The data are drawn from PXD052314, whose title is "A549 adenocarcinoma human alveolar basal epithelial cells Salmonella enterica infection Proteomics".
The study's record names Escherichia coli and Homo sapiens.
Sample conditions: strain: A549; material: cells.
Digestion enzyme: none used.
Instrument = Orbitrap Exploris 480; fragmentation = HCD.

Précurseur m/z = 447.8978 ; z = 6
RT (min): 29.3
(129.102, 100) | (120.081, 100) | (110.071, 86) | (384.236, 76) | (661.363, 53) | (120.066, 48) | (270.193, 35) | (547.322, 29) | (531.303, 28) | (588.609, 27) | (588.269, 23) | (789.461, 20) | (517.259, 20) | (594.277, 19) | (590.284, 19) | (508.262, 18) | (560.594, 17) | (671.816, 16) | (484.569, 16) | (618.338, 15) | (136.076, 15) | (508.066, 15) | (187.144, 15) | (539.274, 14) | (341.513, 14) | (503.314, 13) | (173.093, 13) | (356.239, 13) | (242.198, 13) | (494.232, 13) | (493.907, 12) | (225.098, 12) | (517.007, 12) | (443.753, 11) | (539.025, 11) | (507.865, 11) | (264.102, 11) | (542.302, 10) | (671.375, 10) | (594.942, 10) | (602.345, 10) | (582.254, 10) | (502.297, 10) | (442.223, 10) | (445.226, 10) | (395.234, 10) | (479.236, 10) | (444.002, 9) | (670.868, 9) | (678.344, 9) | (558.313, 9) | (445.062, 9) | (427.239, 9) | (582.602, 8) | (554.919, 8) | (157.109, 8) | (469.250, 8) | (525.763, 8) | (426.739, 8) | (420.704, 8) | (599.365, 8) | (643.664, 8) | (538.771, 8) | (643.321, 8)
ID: RLNFSHGTHEYHAETIKNVRTAT
Confidence: confident
Share of listed intensity explained: 61%
Bond coverage: 15 of 22
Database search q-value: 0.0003
From protein: Pyruvate kinase PKM (PKM, P14618)
Location: 73-95
Protein's organism: Homo sapiens
Observed mass: 2681.343 Da
Peak assignments:
110.071,imm. H
120.066,y1+
120.081,imm. F
136.076,imm. Y
173.093,y2-H2O+
225.098,internal-SH
242.198,a2+
270.193,b2+
356.239,a3+
384.236,b3+
395.234,y7++
445.062,precursor-NH3^6
445.226,precursor-NH3^6 13C
493.907,b12+++
502.297,y9++
517.259,b9-NH3++
525.763,b9++
531.303,b4+
547.322,y5+
558.313,y10-NH3++
560.594,b14+++
590.284,b10++
594.277,b15+++
602.345,y11++
618.338,b5+
643.321,y17+++
661.363,y6+
670.868,y12++
671.375,y12++ 13C
671.816,b11++
789.461,y7+